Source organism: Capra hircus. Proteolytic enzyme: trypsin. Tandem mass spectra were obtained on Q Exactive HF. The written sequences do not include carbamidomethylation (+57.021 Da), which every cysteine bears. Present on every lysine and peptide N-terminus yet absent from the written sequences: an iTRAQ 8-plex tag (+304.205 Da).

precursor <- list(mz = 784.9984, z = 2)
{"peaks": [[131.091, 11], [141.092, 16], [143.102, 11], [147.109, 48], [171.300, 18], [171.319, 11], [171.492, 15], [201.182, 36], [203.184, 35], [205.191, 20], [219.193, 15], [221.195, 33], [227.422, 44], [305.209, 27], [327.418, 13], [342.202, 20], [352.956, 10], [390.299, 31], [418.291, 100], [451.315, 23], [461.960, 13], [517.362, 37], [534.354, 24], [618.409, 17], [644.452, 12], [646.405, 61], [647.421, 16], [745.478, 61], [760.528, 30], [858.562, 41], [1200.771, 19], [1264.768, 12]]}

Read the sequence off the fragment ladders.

The precursor sits at m/z 784.9984 with charge 2+, so the neutral mass is 1567.982 Da.

We read the b series from the N-terminus, starting from a proton (1.007):
b1 418.291: +417.284 = L/I with the terminal +304.21
b2 517.362: +99.071 = V
b3 646.405: +129.043 = E
b4 745.478: +99.073 = V
b5 858.562: +113.084 = L/I
The gap from the last b ion to the whole peptide (MH+, less water) is 692.42, which corresponds to residues left unassigned

So far the sequence reads LVEVL{692.42}, with masses in place of the unread parts. L = Leu or Ile.

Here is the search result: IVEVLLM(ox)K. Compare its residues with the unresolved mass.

- LM(ox)K(itraq8): calculated 692.420, observed 692.42
Calculated mass 1567.983 Da; observed 1567.982 Da.

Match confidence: 0.99
Fragment matches: 451.315 (y1); 418.291 (b1); 517.362 (b2); 646.405 (b3); 745.478 (b4); 858.562 (b5); 534.354 (y2-CH4SO); 390.299 (a1); 618.409 (a3); 342.202 (int. EVL); 305.209 (intact tag)